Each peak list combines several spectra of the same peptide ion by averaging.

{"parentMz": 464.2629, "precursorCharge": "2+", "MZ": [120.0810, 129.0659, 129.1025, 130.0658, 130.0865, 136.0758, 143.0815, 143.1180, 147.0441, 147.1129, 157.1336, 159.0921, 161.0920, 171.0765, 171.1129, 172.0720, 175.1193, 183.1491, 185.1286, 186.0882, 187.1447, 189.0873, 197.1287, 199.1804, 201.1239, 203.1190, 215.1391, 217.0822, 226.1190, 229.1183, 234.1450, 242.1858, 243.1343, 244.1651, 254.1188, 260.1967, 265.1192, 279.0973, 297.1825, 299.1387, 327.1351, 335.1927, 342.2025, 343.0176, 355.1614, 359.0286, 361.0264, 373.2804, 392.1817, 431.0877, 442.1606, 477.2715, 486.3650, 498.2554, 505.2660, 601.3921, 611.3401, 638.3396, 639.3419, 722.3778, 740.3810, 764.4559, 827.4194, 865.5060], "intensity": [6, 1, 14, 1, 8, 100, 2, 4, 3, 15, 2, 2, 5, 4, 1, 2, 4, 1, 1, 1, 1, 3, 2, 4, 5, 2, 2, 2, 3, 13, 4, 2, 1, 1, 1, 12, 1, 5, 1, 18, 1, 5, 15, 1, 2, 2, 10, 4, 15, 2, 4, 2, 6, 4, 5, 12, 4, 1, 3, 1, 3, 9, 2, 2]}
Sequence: YYDLLIK - very high, 99%
Explained intensity: 69%
Cleavages seen: 6 of 6
Order taken from the database: none
Assignments: 129.1025 [y1-H2O] | 130.0865 [y1-NH3] | 136.0758 [Imm-Y] | 147.1129 [y1] | 201.1239 [internal DL-CO] | 229.1183 [internal DL] | 242.1858 [y2-H2O] | 260.1967 [y2] | 279.0973 [internal YD] | 299.1387 [a2] | 327.1351 [b2] | 342.2025 [internal DLL] | 373.2804 [y3] | 392.1817 [internal YDL] | 442.1606 [b3] | 486.3650 [y4] | 505.2660 [internal YDLL] | 601.3921 [y5] | 764.4559 [y6]

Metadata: Taxonomy: Escherichia coli. Peptide fragmentation: HCD.